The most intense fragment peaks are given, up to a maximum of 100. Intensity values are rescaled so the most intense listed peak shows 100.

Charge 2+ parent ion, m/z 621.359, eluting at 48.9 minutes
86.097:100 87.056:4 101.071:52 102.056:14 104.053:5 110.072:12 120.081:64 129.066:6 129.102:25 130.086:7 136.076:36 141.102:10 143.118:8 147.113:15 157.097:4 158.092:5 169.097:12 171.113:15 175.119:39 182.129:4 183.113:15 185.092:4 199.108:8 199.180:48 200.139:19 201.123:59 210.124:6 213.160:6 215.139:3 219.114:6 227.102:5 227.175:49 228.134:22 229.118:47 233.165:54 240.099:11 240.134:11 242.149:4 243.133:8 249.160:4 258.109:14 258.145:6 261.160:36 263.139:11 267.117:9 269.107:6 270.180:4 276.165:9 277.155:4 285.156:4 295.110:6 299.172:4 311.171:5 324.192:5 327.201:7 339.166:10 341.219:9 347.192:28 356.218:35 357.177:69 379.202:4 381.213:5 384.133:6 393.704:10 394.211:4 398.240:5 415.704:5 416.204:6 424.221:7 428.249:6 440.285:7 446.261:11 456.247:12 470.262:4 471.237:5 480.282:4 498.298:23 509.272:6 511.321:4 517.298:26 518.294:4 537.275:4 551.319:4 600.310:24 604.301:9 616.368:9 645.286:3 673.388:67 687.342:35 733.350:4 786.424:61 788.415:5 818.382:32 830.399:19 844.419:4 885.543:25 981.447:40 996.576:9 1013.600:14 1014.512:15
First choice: VEQVLGVAVAEK (99%)
Modifications: none
Calculated mass: 1240.7027 Da
Bond coverage: 9 of 11
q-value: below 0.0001
Protein match: Phenylalanine--tRNA ligase beta subunit (pheT, Q1D6D9)
Taxon: Myxococcus xanthus
Observed mass: 1240.703 Da
What each peak is: 86.097 -> imm L/I, 101.071 -> imm Q, 102.056 -> imm E, 129.102 -> y1-H2O, 130.086 -> y1-NH3, 147.113 -> y1, 201.123 -> a2, 228.134 -> int GVA, 229.118 -> b2, 242.149 -> int AVA, 258.145 -> y2-H2O, 270.180 -> int VLG, 327.201 -> int GVAV, 339.166 -> b3-H2O, 341.219 -> int QVL, 347.192 -> y3, 357.177 -> b3, 398.240 -> int QVLG, 428.249 -> y4-H2O, 446.261 -> y4, 456.247 -> b4, 470.262 -> int EQVL, 498.298 -> y10-H2O 2+, 517.298 -> y5, 551.319 -> b5-H2O, 616.368 -> y6, 673.388 -> y7, 885.543 -> y9, 996.576 -> y10-NH3, 1013.600 -> y10
Looks chimeric with: MHDLFLGNTPEAQTER (3+), giving 175.119 -> y1, 269.107 -> b2, 384.133 -> b3, 604.301 -> y5, 733.350 -> y6, 830.399 -> y7

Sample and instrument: The sample material stems from Myxococcus xanthus DK 1622. Sample conditions: strain: DK1622 derivative. Digestion of the proteins employed trypsin. Instrument: Q Exactive.